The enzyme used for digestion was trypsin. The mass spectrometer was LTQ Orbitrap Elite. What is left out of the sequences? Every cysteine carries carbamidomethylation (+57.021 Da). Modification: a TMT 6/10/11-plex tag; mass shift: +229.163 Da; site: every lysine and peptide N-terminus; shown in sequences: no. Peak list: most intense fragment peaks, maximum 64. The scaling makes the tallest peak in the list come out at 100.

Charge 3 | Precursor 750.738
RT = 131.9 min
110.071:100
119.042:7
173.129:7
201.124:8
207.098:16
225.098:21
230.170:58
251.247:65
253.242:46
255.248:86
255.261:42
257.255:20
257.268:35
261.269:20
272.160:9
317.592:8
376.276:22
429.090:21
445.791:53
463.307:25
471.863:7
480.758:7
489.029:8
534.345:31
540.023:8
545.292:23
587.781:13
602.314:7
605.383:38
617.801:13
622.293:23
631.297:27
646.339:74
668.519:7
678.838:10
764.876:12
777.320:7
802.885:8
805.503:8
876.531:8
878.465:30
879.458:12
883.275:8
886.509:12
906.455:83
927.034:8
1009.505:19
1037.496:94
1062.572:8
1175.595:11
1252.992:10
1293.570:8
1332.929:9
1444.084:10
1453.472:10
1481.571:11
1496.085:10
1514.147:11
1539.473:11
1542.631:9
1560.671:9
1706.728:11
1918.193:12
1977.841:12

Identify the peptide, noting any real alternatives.
WETPYMHSLATVAASK (confidence 0.99)

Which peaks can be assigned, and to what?
110.07 H immonium | 173.13 internal SL-CO | 201.12 internal SL | 225.10 internal HS | 230.17 whole tag | 272.16 internal SLA | 376.28 y(1) | 463.31 y(2) | 534.35 y(3) | 545.29 b(2) | 587.78 b(7)^2+ | 605.38 y(4) | 622.29 b(8)-H2O^2+ | 631.30 b(8)^2+ | 646.34 b(3) | 678.84 b(9)-H2O^2+ | 764.88 b(11)-H2O^2+ | 805.50 y(6) | 876.53 y(7) | 878.47 a(5) | 906.46 b(5) | 1009.51 a(6) | 1037.50 b(6)

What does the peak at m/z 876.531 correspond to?
m/z 876.531 is assigned as y(7), that is, the last 7 residues (ATVAASK), charge 1+.